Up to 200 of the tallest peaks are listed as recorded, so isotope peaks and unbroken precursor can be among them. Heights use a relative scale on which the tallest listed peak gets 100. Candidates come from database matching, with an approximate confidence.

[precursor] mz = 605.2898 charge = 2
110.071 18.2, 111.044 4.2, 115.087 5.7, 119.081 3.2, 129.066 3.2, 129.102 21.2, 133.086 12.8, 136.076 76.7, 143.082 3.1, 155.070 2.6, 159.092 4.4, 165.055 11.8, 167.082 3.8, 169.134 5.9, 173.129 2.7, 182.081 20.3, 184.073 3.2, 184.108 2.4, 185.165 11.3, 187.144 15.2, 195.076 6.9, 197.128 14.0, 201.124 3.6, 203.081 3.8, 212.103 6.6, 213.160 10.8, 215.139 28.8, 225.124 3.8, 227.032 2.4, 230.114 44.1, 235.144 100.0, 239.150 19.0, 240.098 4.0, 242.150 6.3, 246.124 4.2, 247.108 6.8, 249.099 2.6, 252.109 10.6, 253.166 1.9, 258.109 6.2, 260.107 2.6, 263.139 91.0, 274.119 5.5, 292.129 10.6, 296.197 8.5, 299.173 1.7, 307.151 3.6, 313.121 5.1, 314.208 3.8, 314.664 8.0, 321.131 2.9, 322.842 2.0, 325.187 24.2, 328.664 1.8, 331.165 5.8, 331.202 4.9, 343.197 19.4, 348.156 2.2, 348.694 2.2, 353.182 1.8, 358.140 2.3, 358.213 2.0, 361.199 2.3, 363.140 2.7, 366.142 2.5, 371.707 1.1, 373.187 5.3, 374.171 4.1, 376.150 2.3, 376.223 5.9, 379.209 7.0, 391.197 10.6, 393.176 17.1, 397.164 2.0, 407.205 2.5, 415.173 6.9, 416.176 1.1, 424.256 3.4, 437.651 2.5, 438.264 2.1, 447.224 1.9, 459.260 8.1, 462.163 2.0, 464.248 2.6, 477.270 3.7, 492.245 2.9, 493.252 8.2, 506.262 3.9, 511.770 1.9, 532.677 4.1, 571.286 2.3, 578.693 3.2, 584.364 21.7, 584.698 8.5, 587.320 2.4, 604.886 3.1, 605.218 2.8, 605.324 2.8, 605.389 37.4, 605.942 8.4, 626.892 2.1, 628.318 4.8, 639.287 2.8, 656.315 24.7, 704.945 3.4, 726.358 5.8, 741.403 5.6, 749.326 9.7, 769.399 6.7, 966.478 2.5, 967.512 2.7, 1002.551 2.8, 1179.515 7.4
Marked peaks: 110.071 -> imm. H | 136.076 -> imm. Y | 182.081 -> y1 | 225.124 -> b2-NH3 | 242.150 -> b2 | 313.121 -> y2 | 328.664 -> b5^2 | 361.199 -> b3-H2O | 379.209 -> b3 | 493.252 -> b4 | 628.318 -> a5 | 639.287 -> b5-NH3 | 656.315 -> b5 | 741.403 -> a6 | 769.399 -> b6
Putative peptide: LQHNYIQMY
Match confidence: 99%
Formula: C55H80N14O15S | Calculated monoisotopic mass: 1208.5648 Da | Error: +0.2 ppm | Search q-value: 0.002 | Protein: Leucine zipper putative tumor suppressor 2 (LZTS2, Q9BRK4) | Position in protein: 617-625 | Protein's organism: Homo sapiens | Residues whose order the peaks leave open: L1-Q2

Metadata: Material from Homo sapiens was analysed. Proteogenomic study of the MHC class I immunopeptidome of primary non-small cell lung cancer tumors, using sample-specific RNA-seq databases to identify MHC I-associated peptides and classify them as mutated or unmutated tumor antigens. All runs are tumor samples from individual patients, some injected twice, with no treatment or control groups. The sample: material: lung tumor tissue; clinical group: non-small cell lung carcinoma; extract: MHC class I immunoprecipitation (W6/32), eluted peptides. Measurement was carried out with no protease digestion. MS used: orbitrap.